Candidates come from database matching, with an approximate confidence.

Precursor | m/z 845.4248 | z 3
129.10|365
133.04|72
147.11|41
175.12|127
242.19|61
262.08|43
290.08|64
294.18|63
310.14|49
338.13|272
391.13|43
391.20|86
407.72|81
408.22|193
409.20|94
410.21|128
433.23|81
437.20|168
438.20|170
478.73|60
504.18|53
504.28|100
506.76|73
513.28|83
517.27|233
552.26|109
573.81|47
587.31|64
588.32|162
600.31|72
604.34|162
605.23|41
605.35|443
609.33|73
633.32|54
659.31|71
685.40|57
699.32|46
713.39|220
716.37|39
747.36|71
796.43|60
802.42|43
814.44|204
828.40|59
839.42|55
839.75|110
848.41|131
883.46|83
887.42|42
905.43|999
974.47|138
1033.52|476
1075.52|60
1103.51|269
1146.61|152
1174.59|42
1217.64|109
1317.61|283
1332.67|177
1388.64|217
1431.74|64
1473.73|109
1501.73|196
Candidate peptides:
1. RQ[Deamidated]VQSLTC[Carbamidomethyl]EVDALKGTNESLER (confidence 75%)
2. RQVQ[Deamidated]SLTC[Carbamidomethyl]EVDALKGTNESLER (confidence 25%)
The peaks do not settle the modification site.
Measured neutral mass: 2533.253 Da
Ion assignments (top candidate):
129.10|365 (unknown)
133.04|72 (Imm-C(cam))
147.11|41 (unknown)
175.12|127 (y1)
242.19|61 (internal-LK)
262.08|43 (internal-TC[Carbamidomethyl])
290.08|64 (internal-C[Carbamidomethyl]E)
294.18|63 (unknown)
310.14|49 (unknown)
338.13|272 (unknown)
391.13|43 (internal-TC[Carbamidomethyl]E)
391.20|86 (unknown)
407.72|81 (b7 2+)
408.22|193 (unknown)
409.20|94 (unknown)
410.21|128 (unknown)
433.23|81 (unknown)
437.20|168 (unknown)
438.20|170 (unknown)
478.73|60 (b8-H2O 2+)
504.18|53 (internal-C[Carbamidomethyl]EVD)
504.28|100 (y4)
506.76|73 (unknown)
513.28|83 (b4)
517.27|233 (y9 2+)
552.26|109 (b9 2+)
573.81|47 (y10 2+)
587.31|64 (unknown)
588.32|162 (unknown)
600.31|72 (b5)
604.34|162 (unknown)
605.23|41 (unknown)
605.35|443 (unknown)
609.33|73 (y11 2+)
633.32|54 (y5)
659.31|71 (b11 2+)
685.40|57 (a6)
699.32|46 (unknown)
713.39|220 (b6)
716.37|39 (y13 2+)
747.36|71 (y6)
796.43|60 (b7-H2O)
802.42|43 (unknown)
814.44|204 (b7)
828.40|59 (unknown)
839.42|55 (precursor-H2O 3+)
839.75|110 (precursor-NH3 3+)
848.41|131 (y7)
883.46|83 (unknown)
887.42|42 (y8-H2O)
905.43|999 (y8)
974.47|138 (b8)
1033.52|476 (y9)
1075.52|60 (y19 2+)
1103.51|269 (b9)
1146.61|152 (y10)
1174.59|42 (unknown)
1217.64|109 (y11)
1317.61|283 (b11)
1332.67|177 (y12)
1388.64|217 (b12)
1431.74|64 (y13)
1473.73|109 (a13)
1501.73|196 (b13)

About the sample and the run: Species of origin: Homo sapiens. Sample details: clinical group: histologically normal; time: fetal; material: testis; extract: basic reversed-phase peptide fractionation; method: basic reversed-phase fractionation, LTQ Orbitrap Elite; fraction: 25. Enzyme: trypsin. The fragments were produced by HCD.